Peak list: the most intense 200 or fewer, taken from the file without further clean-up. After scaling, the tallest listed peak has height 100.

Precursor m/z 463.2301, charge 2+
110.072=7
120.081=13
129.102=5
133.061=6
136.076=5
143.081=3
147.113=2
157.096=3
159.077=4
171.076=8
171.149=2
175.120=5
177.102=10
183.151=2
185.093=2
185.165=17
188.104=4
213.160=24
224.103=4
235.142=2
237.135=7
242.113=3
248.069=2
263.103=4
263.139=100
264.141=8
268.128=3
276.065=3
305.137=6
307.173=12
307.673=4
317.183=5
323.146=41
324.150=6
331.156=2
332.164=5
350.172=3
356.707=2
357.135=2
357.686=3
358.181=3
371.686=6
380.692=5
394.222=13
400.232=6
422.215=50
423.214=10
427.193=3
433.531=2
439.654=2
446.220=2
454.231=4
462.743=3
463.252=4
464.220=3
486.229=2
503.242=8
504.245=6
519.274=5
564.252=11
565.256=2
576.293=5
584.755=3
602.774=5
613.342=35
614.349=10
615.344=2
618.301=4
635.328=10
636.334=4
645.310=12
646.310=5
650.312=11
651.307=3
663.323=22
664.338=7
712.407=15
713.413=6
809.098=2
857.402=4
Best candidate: VYSGWWK (0.85)
PTMs: none; Chemical formula: C47H60N10O10; Precursor error: -4.0 ppm; Backbone bonds with an ion: 4 of 6
Peak annotations: 147.113 (y1), 519.274 (y3), 576.293 (y4), 663.323 (y5), 332.164 (y5²⁺), 263.139 (b2), 350.172 (b3), 129.102 (y1-H2O), 645.310 (y5-H2O), 235.142 (a2), 454.231 (precursor-H2O²⁺), 136.076 (immonium Y), 264.141 (b2+i), 646.310 (y5-H2O+i)

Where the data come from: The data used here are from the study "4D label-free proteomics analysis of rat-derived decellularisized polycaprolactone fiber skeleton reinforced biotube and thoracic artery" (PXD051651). The sample was obtained from Rattus norvegicus. Decellularized scaffolds trypsin-digested; peptides separated on EASY-nLC 1000 nano-UHPLC, NSI ionization, analysed label-free (4D) on Orbitrap Exploris 480. Experimental condition: material: decellularized polycaprolactone fiber reinforced biotube. Digest: trypsin. Acquired with HCD fragmentation.